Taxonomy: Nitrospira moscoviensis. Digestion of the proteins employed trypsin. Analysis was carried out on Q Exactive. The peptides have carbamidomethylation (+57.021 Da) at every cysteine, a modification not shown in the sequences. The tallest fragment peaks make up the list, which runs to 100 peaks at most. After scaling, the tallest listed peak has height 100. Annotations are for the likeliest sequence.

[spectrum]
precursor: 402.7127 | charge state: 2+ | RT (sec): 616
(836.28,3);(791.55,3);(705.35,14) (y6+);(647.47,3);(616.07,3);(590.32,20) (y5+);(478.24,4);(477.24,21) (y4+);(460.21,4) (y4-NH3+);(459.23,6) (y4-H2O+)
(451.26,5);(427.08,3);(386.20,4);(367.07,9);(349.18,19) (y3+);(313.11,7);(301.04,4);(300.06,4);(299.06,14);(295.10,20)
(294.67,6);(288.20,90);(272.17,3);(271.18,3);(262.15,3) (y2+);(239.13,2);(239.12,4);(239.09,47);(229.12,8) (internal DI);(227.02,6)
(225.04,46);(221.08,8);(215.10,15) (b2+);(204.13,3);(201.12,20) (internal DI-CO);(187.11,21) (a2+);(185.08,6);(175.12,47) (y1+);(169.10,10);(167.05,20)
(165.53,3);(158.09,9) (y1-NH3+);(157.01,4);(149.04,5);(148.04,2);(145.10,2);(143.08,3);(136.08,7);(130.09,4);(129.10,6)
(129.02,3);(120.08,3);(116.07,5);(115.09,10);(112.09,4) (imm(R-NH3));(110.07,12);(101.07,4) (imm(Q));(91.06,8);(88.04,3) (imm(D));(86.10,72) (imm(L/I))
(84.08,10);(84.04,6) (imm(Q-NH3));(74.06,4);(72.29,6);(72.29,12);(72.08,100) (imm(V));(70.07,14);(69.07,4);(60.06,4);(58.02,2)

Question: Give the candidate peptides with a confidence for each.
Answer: VDIQSSR, secure

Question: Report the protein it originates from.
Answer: Putative UDP-glucose 4-epimerase (NITMOv2_4165, A0A0K2GHX0), residues 50 to 56.